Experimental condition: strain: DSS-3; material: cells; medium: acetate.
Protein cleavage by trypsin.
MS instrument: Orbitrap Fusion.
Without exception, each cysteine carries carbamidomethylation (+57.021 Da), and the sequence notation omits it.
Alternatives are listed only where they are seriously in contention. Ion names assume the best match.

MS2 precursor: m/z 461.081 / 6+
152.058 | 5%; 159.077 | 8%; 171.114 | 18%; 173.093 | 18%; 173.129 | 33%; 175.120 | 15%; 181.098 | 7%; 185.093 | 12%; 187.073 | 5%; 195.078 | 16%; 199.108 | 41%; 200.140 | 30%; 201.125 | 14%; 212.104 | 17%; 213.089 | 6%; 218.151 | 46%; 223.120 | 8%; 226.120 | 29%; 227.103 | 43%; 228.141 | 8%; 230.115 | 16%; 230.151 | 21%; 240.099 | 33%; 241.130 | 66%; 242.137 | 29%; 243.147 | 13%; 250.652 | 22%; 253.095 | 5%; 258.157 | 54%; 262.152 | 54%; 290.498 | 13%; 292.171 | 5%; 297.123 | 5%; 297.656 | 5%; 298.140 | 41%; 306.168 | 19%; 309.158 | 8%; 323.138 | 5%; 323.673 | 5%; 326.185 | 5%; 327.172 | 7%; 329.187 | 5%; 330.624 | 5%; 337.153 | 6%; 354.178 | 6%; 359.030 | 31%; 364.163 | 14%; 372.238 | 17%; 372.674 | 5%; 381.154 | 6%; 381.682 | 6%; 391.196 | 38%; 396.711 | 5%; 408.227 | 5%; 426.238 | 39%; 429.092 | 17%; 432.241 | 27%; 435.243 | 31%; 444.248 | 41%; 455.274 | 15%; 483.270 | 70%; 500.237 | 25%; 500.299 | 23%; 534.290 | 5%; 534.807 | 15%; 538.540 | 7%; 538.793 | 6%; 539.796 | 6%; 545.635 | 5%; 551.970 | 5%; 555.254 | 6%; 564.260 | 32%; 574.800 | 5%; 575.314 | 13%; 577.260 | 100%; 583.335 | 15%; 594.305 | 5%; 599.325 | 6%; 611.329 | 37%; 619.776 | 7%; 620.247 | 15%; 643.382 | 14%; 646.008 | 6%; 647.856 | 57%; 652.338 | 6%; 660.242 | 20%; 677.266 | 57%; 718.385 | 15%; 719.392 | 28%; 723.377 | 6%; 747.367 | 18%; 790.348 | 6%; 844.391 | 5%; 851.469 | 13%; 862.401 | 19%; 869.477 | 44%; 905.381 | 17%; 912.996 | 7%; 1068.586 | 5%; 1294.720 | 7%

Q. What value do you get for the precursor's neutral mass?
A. It is 2760.442 Da, since (m/z − 1.00728) × 6 gives that value.

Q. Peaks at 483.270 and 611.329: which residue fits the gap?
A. For a gap of 128.059, the match is glutamine (Q), with residue mass 128.059.

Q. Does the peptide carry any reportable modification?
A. No, none to report.

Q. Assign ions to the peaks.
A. [(483.270, "b4"), (241.130, "b2-NH3"), (647.856, "y12^2+"), (258.157, "b2"), (218.151, "y2"), (869.477, "y8"), (444.248, "y4"), (298.140, "int PEA"), (426.238, "y4-H2O"), (611.329, "b5"), (435.243, "y8^2+"), (200.140, "y2-H2O"), (242.137, "b4^2+"), (432.241, "y12^3+"), (306.168, "b5^2+"), (583.335, "a5"), (455.274, "a4"), (534.807, "y10^2+"), (201.125, "y2-NH3"), (643.382, "y6"), (575.314, "y16^3+"), (290.498, "y8^3+"), (851.469, "y8-H2O"), (912.996, "y17^2+"), (1294.720, "y12"), (354.178, "int PQQ"), (652.338, "int PEAKPE"), (599.325, "y11^2+"), (594.305, "b5-NH3"), (329.187, "y3-H2O"), (297.656, "b5-NH3^2+"), (396.711, "b7-NH3^2+")]

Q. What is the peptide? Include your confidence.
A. TRPQQPTQTAETKPEAKPEAKPEAK, probability 99%

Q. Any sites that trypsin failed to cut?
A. The peptide contains none.

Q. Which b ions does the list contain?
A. b2, b4 and b5.

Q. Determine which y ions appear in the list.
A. y2, y4, y6, y8, y10, y11, y12, y16 and y17.